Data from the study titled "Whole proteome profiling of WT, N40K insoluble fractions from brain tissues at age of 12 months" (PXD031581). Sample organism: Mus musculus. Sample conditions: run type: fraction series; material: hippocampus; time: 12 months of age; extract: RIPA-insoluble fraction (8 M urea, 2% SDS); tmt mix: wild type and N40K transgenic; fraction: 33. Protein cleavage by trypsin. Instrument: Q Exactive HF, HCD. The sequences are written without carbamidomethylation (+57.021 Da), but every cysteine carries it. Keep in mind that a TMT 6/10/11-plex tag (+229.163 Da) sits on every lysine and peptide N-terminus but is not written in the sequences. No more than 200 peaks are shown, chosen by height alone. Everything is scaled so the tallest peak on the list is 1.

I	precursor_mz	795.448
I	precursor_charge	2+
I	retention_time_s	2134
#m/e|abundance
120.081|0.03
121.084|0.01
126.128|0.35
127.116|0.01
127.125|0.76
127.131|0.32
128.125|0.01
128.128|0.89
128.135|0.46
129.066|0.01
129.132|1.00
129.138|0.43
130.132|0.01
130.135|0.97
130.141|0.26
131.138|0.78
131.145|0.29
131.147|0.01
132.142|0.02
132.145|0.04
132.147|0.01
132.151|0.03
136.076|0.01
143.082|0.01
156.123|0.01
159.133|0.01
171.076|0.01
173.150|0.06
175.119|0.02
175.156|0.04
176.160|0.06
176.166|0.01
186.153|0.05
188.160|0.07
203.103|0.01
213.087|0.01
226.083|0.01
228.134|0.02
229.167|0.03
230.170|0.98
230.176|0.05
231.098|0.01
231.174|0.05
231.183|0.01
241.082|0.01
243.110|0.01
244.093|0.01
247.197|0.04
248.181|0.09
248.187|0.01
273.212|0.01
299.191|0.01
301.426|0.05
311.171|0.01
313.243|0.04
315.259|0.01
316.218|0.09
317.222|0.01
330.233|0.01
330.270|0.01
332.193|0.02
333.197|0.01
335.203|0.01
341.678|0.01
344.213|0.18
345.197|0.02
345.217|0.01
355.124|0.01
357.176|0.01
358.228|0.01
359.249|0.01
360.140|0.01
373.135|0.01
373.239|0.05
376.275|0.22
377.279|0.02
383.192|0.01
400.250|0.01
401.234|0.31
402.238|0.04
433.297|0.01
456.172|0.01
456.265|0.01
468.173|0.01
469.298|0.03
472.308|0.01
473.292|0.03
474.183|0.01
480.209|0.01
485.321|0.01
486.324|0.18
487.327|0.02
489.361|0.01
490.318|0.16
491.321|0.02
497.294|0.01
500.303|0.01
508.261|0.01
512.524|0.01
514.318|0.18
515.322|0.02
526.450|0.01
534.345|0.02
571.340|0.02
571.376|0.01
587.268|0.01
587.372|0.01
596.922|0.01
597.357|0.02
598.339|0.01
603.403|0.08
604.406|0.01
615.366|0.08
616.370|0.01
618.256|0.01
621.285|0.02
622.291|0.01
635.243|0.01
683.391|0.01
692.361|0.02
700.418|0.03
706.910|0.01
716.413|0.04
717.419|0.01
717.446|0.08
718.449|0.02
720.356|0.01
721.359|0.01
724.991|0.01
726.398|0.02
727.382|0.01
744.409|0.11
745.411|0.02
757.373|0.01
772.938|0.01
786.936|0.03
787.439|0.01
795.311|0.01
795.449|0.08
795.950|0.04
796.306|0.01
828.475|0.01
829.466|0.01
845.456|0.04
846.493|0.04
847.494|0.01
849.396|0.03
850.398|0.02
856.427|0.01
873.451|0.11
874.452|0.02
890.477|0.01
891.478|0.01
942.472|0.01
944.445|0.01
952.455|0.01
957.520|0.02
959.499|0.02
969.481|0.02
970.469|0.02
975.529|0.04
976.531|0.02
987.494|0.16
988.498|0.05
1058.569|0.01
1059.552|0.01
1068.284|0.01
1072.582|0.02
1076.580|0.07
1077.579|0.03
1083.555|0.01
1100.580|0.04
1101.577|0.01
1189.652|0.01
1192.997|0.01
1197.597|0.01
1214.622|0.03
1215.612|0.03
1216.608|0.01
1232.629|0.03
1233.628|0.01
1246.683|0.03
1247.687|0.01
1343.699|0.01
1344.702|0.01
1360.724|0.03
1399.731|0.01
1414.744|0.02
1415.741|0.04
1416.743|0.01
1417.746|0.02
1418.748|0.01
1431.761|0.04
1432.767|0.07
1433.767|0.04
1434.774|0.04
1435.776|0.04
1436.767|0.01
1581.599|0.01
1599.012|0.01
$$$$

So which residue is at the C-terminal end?
Lysine, i.e. K.

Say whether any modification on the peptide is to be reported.
No modifications to list.

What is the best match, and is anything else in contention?
1. NGITEENLNK: 99%

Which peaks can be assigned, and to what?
[(126.128, "reporter"), (127.125, "reporter"), (127.131, "reporter"), (128.125, "reporter"), (128.128, "reporter"), (128.135, "reporter"), (129.132, "reporter"), (129.138, "reporter"), (130.132, "reporter"), (130.135, "reporter"), (130.141, "reporter"), (131.138, "reporter"), (131.145, "reporter"), (131.147, "reporter"), (132.142, "reporter+i"), (203.103, "int TE-CO"), (213.087, "int TE-H2O"), (226.083, "int EN-H2O"), (228.134, "int NL"), (230.170, "intact tag"), (231.098, "int TE"), (231.174, "intact tag+i"), (244.093, "int EN"), (316.218, "a1"), (317.222, "a1+i"), (344.213, "b1"), (345.217, "b1+i"), (355.124, "int EEN-H2O"), (357.176, "int ENL"), (359.249, "y1-NH3"), (360.140, "int TEE"), (373.135, "int EEN"), (373.239, "a2"), (376.275, "y1"), (377.279, "y1+i"), (401.234, "b2"), (402.238, "b2+i"), (472.308, "y2-H2O"), (473.292, "y2-NH3"), (474.183, "int TEEN"), (486.324, "a3"), (487.327, "a3+i"), (490.318, "y2"), (491.321, "y2+i"), (497.294, "b3-NH3"), (514.318, "b3"), (515.322, "b3+i"), (587.372, "a4"), (597.357, "b4-H2O"), (598.339, "b4-NH3"), (603.403, "y3"), (604.406, "y3+i"), (615.366, "b4"), (616.370, "b4+i"), (700.418, "y4-NH3"), (716.413, "a5"), (717.419, "a5+i"), (717.446, "y4"), (718.449, "y4+i"), (726.398, "b5-H2O"), (727.382, "b5-NH3"), (744.409, "b5"), (745.411, "b5+i"), (786.936, "precursor-NH3^2"), (787.439, "precursor-NH3^2+i"), (795.449, "precursor^2"), (795.950, "precursor^2+i"), (828.475, "y5-H2O"), (829.466, "y5-NH3"), (845.456, "a6"), (846.493, "y5"), (847.494, "y5+i"), (856.427, "b6-NH3"), (873.451, "b6"), (874.452, "b6+i"), (957.520, "y6-H2O"), (959.499, "a7"), (969.481, "b7-H2O"), (970.469, "b7-NH3"), (975.529, "y6"), (976.531, "y6+i"), (987.494, "b7"), (988.498, "b7+i"), (1058.569, "y7-H2O"), (1059.552, "y7-NH3"), (1072.582, "a8"), (1076.580, "y7"), (1077.579, "y7+i"), (1083.555, "b8-NH3"), (1100.580, "b8"), (1101.577, "b8+i"), (1189.652, "y8"), (1197.597, "b9-NH3"), (1214.622, "b9"), (1246.683, "y9"), (1247.687, "y9+i")]